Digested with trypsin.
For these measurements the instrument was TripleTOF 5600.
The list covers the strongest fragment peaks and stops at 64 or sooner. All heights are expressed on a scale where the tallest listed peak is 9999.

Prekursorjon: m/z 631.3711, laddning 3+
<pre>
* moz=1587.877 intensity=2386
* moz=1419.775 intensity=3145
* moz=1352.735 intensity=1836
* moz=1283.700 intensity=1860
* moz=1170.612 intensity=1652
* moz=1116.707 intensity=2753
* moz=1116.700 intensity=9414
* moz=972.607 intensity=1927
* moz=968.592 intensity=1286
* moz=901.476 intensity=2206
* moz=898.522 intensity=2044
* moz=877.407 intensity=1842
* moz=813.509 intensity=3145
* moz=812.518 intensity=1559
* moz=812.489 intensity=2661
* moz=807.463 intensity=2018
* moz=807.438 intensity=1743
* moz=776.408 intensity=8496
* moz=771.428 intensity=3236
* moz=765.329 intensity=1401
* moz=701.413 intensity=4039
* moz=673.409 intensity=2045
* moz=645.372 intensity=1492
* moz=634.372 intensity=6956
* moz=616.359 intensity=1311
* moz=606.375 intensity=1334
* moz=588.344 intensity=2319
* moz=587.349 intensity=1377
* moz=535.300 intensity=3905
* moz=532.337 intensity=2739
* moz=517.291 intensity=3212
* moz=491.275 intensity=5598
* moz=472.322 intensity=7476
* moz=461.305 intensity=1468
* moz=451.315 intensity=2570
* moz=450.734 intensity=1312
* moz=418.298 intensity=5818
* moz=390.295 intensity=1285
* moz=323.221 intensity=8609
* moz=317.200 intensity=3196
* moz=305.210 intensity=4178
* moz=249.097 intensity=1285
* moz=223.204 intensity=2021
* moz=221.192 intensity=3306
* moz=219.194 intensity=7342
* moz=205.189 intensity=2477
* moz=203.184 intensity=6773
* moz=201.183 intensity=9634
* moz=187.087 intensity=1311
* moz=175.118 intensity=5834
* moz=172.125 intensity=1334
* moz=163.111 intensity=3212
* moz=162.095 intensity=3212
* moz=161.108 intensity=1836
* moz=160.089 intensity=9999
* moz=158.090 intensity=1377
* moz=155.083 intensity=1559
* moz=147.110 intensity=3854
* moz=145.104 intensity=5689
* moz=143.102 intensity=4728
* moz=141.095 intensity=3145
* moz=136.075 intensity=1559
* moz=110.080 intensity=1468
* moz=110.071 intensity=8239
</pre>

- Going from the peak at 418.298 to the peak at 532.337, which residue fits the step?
  Observed 114.039, residue mass 114.043, matched to asparagine (N).

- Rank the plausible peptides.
  [+304.2054]-INEDPK[+304.2054]DALLR
Reliability: 0.99

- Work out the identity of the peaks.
  - y1-NH3, 158.090
- y1, 175.118
- intact tag, 305.210
- a1, 390.295
- b1, 418.298
- y4, 472.322
- b2, 532.337
- y5, 587.349
- b4, 776.408
- y7, 1116.707
- b9-NH3, 1587.877

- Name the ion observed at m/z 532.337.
  m/z 532.337 corresponds to b2, i.e. the first 2 residues (IN), charge 1+.

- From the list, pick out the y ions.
  y1, y4, y5 and y7.

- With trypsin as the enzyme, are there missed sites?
  The enzyme failed to cut after K6, giving a count of 1.

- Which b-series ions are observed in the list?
  b1, b2 and b4.